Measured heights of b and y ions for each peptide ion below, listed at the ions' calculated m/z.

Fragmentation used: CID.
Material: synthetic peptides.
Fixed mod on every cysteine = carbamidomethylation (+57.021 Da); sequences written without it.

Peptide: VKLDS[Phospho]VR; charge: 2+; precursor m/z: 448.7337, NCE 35
175.119 12 y1
228.171 45 b2
274.187 37 y2
312.144 2 b5++
341.255 11 b3
441.186 13 y3
456.282 10 b4
556.213 13 y4
623.280 2 b5
669.297 100 y5
722.348 3 b6
797.392 2 y6

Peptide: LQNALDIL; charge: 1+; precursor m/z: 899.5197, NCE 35
356.193 2 b3
427.230 6 b4
540.314 13 b5
544.334 1 y5
655.341 33 b6
658.377 5 y6
768.425 100 b7
786.436 3 y7

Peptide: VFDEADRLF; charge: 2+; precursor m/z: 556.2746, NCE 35
166.086 9 y1
247.144 27 b2
279.170 9 y2
362.171 27 b3
417.193 33 b7++
435.271 12 y3
473.735 27 b8++
491.214 27 b4
506.740 6 y8++
550.298 21 y4
621.336 27 y5
677.278 6 b6
750.378 15 y6
833.379 27 b7
865.405 100 y7
946.463 52 b8
1012.473 6 y8

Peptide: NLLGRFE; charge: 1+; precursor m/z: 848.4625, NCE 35
295.129 6 y2
341.218 20 b3
398.240 5 b4
451.230 4 y3
508.251 10 y4
554.341 100 b5
621.336 12 y5
701.409 48 b6
734.420 11 y6